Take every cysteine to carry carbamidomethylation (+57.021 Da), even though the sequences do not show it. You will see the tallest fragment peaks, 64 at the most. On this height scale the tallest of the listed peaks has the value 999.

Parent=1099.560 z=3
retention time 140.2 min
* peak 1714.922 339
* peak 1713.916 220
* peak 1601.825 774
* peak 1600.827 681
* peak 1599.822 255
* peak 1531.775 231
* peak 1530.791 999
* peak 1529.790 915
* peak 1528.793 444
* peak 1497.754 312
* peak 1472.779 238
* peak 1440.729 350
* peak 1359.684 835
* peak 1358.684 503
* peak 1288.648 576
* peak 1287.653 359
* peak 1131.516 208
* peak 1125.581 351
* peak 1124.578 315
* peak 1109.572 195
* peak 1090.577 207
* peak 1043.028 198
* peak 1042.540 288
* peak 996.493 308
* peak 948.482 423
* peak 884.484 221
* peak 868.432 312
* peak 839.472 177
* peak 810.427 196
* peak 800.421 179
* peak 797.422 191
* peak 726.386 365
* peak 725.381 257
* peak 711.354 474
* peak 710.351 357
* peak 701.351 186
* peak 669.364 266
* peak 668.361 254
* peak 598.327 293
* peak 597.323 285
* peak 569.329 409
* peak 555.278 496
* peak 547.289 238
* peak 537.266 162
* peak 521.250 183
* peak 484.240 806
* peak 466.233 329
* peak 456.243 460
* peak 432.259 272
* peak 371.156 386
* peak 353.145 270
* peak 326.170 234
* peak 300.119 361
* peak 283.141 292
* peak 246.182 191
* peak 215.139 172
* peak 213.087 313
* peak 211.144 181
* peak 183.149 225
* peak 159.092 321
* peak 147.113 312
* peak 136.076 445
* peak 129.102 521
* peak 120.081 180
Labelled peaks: 521.250 (y4+), 868.432 (y7+ +SFL), 996.493 (y8+ +Q), 1109.572 (y9+ +L), 1440.729 (y12+ +PSF), 1497.754 (y13+ +G), 120.081 (imm(F)), 136.076 (imm(Y))
First choice: AVKPDIATQEYNDIQLGPSFLQSFLSCVR (prob. 60%)
Looks chimeric with: LPDSALAGLAYSNLVYDWVK/2 at m/z 1098.07, with 147.113 (y1+), 211.144 (b2+), 246.182 (y2+), 326.170 (b3+), 432.259 (y3+), 484.240 (b5+), 547.289 (y4+), 597.323 (b6+), 668.361 (b7+), 710.351 (y5+), 725.381 (b8+)

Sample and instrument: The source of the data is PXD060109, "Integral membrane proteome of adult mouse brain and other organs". Organism(s): Mus musculus. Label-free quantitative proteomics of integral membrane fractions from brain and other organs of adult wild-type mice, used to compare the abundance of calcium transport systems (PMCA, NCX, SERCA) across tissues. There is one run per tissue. Recorded for this sample: genotype: wild type; material: heart; extract: integral membrane fraction (carbonate-extracted); time: adult. Digested with trypsin.